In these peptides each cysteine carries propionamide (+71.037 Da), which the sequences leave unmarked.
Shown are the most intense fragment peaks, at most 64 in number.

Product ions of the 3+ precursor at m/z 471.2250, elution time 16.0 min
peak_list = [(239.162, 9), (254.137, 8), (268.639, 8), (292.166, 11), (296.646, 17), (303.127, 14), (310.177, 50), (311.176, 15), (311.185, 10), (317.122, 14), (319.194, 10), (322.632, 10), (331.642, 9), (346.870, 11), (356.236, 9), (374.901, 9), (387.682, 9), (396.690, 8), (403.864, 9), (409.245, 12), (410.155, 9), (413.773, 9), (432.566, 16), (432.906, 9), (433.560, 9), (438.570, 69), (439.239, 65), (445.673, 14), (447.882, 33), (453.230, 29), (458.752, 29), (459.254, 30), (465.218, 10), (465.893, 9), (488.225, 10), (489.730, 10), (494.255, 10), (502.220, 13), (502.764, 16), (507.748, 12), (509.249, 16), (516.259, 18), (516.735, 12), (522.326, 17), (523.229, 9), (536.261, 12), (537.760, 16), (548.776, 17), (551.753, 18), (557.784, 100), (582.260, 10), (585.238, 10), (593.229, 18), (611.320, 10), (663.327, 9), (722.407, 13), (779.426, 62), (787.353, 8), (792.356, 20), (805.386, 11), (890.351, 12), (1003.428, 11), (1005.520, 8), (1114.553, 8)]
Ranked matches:
1) AKT[+79.9663]DHGAEIVYK, very strong, 98%
Matched intensity: 56%
Protein match: Microtubule-associated protein tau (MAPT, P10636)
Observed mass: 1410.653 Da
Order not fixed by the main ion series: A1-T3, A7-E8, Y11-K12
Peak identities:
- y2 +YK, 310.177
- y3 +V, 409.245
- y4 +I, 522.326
- y6 +AE, 722.407
- y7 +G, 779.426
- y8^2 +H, 458.752
- y9^2 +D, 516.259
- b5^2, 317.122
- b8 +GAE, 890.351
- b8^2, 445.673
- b9 +I, 1003.428
- b9^2, 502.220
- b10^2 +V, 551.753
- y2-H2O, 292.166
- y9-NH3^2, 507.748
- y10-H3PO4, 1114.553
- y10-H3PO4^2, 557.784
- b6-H3PO4^2, 296.646
- b7-H3PO4, 663.327
- b8-H3PO4, 792.356
- b8-H3PO4^2, 396.690
- b9-H3PO4^2, 453.230
- b10-H3PO4^2, 502.764
- precursor-H3PO4^3, 438.570
- precursor-H2O^3, 465.218
- y8^2 13C, 459.254

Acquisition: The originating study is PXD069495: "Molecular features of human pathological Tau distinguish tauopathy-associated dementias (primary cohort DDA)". The material is from Homo sapiens. Sample details: material: cerebral cortex; clinical group: Alzheimer disease; extract: sarkosyl-insoluble fraction. Peptides were produced with trypsin as the protease. Mass spectrometer: timsTOF Pro.